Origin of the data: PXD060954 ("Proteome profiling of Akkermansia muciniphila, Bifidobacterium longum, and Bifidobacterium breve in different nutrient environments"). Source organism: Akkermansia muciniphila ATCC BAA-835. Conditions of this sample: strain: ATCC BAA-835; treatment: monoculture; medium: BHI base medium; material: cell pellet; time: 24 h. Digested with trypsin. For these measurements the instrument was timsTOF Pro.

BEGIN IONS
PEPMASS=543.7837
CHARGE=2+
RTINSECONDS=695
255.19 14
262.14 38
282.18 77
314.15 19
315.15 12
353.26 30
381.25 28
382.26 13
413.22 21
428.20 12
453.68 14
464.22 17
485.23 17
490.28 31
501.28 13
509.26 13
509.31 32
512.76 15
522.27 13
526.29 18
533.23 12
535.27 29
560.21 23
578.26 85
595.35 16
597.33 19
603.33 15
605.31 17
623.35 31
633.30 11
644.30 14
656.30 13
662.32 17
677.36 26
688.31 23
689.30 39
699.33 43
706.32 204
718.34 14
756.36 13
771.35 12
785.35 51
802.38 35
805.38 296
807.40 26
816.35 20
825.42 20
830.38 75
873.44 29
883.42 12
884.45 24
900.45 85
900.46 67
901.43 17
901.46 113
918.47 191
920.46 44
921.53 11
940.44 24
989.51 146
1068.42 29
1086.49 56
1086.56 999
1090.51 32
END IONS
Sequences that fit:
  PAIVQNAMDK - almost certain
Modified residues: none
Formula: C46H79N13O15S
Theoretical neutral mass: 1085.5539 Da
Mass error: -1.0 ppm
Share of listed intensity explained: 69%
From protein: Pyruvate flavodoxin/ferredoxin oxidoreductase domain protein (Amuc_0799, B2UQ98)
Protein positions: 244-253
Species: Akkermansia muciniphila
Observed mass: 1085.553 Da
Stretches of unproven order: A7-M8
Ion assignments: 262.14 (y2); 282.18 (b3); 353.26 (a4); 381.25 (b4); 464.22 (y4); 509.31 (b5); 535.27 (precursor-NH3++); 578.26 (y5); 595.35 (a6); 623.35 (b6); 677.36 (b7-NH3); 688.31 (y6-H2O); 689.30 (y6-NH3); 706.32 (y6); 805.38 (y7); 825.42 (b8); 900.46 (y8-H2O); 901.43 (y8-NH3); 918.47 (y8); 940.44 (b9); 989.51 (y9); 1086.56 (precursor)